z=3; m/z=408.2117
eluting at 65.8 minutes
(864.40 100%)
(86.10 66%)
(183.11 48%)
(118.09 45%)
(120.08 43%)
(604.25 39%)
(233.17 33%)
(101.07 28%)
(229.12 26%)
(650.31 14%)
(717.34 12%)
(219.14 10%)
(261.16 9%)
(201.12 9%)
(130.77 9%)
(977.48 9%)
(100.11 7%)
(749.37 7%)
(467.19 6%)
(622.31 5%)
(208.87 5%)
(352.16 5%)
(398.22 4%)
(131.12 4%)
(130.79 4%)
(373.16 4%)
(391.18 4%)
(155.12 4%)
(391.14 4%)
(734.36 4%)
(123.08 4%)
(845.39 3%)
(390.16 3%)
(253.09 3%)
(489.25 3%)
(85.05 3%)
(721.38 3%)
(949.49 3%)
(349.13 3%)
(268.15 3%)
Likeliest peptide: FLHDHVDLQV [99%]
Mods: none
Chemical formula: C56H83N15O16
Monoisotopic mass: 1221.6142 Da
Error: -0.8 ppm
Backbone bonds with an ion: 7 of 9
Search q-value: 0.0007
Protein: Eukaryotic translation initiation factor 4 gamma 2 (EIF4G2, P78344)
Protein positions: 819-828
Taxon: Homo sapiens
Observed mass: 1221.613 Da
Fragment ions:
864.40	b7+
86.10	imm L/I
118.09	y1+
120.08	imm F
233.17	a2+
101.07	imm Q
229.12	y2-NH3+
650.31	b5+
261.16	b2+
977.48	b8+
749.37	b6+
467.19	int DHVD
622.31	a5+
352.16	int DHV
398.22	b3+
390.16	int HDH
253.09	int HD
489.25	b8++
721.38	a6+
949.49	a8+

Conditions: The biological material was derived from Homo sapiens. Conditions of this sample: material: leukemic blasts; clinical group: acute myeloid leukemia; extract: MHC class I peptides. These are peptides measured without any protease digest. Analysis was carried out on Q Exactive HF.